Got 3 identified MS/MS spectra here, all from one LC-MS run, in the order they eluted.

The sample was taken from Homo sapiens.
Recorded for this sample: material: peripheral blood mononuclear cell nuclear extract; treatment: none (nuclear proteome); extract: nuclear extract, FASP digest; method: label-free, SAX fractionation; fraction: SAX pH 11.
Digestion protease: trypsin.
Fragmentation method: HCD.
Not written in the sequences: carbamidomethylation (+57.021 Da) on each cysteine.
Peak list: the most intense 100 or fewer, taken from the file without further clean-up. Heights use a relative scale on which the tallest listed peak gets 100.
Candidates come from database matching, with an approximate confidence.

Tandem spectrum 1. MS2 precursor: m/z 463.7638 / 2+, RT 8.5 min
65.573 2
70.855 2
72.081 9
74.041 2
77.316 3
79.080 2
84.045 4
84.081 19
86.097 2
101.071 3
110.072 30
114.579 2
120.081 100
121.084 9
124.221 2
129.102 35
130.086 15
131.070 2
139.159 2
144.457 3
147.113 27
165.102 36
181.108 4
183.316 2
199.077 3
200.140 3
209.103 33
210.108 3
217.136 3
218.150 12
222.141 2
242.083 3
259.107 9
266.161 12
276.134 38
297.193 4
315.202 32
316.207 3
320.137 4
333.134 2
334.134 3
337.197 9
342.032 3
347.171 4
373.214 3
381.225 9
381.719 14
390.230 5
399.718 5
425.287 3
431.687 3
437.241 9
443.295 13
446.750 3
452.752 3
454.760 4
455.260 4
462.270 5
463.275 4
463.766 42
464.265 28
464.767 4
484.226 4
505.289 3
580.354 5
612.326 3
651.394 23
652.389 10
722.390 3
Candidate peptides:
#1 FQAHKPAK - confident, 99%
Error: -0.4 ppm
Protein's organism: Homo sapiens
Fragment matches: 120.081 imm(F), 463.766 precursor++, 276.134 b2, 129.102 y1-H2O, 209.103 internal AH, 315.202 y3, 110.072 imm(H), 464.265 precursor++ M+1, 147.113 y1, 651.394 y6, 84.081 imm(K-NH3), 130.086 y1-NH3, 381.719 y7-NH3++, 443.295 y4, 266.161 internal HK, 218.150 y2, 259.107 b2-NH3, 337.197 internal AHK, 121.084 imm(F) M+1, 580.354 y5, 390.230 y7++, 454.760 precursor-H2O++, 464.767 precursor++ M+2, 455.260 precursor-H2O++ M+1, 484.226 b4, 84.045 imm(Q-NH3), 297.193 y3-H2O, 181.108 internal AH-CO, 347.171 b3, 612.326 b5, 200.140 y2-H2O, 425.287 y4-H2O, 210.108 internal AH M+1, 101.071 imm(Q), 316.207 y3 M+1

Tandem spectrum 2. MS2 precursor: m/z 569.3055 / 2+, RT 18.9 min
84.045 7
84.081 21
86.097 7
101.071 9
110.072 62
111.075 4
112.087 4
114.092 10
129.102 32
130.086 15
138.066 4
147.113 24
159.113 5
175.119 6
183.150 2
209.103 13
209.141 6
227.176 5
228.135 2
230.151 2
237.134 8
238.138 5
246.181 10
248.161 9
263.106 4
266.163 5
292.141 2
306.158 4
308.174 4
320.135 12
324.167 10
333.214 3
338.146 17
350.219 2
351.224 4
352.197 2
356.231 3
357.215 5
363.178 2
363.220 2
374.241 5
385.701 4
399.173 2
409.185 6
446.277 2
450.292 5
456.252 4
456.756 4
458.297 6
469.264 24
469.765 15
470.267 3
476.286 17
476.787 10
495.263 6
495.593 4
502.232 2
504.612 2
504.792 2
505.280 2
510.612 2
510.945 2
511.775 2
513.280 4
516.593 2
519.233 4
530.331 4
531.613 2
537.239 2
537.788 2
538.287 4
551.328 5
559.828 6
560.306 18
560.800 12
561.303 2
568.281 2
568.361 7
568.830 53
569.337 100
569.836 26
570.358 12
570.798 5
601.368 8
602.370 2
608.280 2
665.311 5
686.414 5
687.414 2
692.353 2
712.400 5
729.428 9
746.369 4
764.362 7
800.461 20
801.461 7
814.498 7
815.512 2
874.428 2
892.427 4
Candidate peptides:
#1 EAHAQAGVQVK - confident, 99%
Error: +2.3 ppm
Protein's organism: Homo sapiens
Fragment matches: 110.072 imm(H), 129.102 y1-H2O, 469.264 y9++, 147.113 y1, 84.081 imm(K-NH3), 800.461 y8, 560.306 precursor-H2O++, 338.146 b3, 469.765 y9++ M+1, 130.086 y1-NH3, 209.103 internal AH, 320.135 b3-H2O, 246.181 y2, 729.428 y7, 101.071 imm(Q), 601.368 y6, 84.045 imm(E-H2O), 764.362 b8, 801.461 y8 M+1, 409.185 b4, 712.400 y7-NH3, 374.241 y3, 357.215 y3-NH3, 892.427 b9, 519.233 b5-H2O, 111.075 imm(H) M+1, 746.369 b8-H2O, 530.331 y5, 470.267 y9++ M+2, 356.231 y3-H2O, 874.428 b9-H2O, 602.370 y6 M+1, 228.135 internal VQ, 537.239 b5, 608.280 b6

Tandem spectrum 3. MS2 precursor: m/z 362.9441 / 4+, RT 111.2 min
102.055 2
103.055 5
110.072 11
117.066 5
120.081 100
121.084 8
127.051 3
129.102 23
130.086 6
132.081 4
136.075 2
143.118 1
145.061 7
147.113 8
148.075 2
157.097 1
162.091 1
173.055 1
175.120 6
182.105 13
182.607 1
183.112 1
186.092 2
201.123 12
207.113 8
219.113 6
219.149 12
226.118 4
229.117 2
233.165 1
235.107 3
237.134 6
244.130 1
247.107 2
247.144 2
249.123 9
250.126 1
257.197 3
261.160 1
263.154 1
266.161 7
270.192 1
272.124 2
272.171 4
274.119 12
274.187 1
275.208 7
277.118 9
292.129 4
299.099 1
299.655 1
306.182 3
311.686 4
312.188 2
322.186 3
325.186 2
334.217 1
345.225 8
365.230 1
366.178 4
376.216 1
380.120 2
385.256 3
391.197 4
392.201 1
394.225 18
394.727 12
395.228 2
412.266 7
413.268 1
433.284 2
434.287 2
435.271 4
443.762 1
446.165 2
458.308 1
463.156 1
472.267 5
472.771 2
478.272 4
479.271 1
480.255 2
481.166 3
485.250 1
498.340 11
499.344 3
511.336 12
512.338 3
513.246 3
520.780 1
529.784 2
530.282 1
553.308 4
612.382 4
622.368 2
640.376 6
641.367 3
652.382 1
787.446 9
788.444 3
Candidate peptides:
#1 GSFVN(deam)GVFEVHKK - confident, 99%
Error: +0.9 ppm
Protein's organism: Homo sapiens
Fragment matches: 120.081 imm(F), 129.102 y1-H2O, 394.225 y6++, 201.123 internal EV-CO, 219.149 internal FV-CO, 274.119 b3-H2O, 511.336 y4, 394.727 y6++ M+1, 110.072 imm(H), 249.123 internal FE-CO, 277.118 internal FE, 787.446 y6, 147.113 y1, 121.084 imm(F) M+1, 207.113 internal SF-CO, 266.161 internal HK, 145.061 b2, 412.266 y3, 275.208 y2, 130.086 y1-NH3, 237.134 internal VH, 640.376 y5, 472.267 y8++, 117.066 a2, 366.178 internal EVH, 391.197 b4, 311.686 y5-H2O++, 292.129 b3, 235.107 internal SF, 127.051 b2-H2O, 512.338 y4 M+1, 788.444 y6 M+1, 257.197 y2-H2O, 513.246 internal FEVH, 529.784 y9++, 395.228 y6++ M+2, 312.188 y5-H2O++ M+1, 272.124 internal VN(deam)G, 622.368 y5-H2O, 102.055 imm(E), 472.771 y8++ M+1, 247.144 internal FV, 229.117 internal EV, 365.230 internal VHK, 413.268 y3 M+1, 173.055 internal N(deam)G, 250.126 internal FE-CO M+1, 157.097 internal GV, 520.780 y9-H2O++, 263.154 y6+++, 443.762 y7++, 392.201 b4 M+1, 530.282 y9++ M+1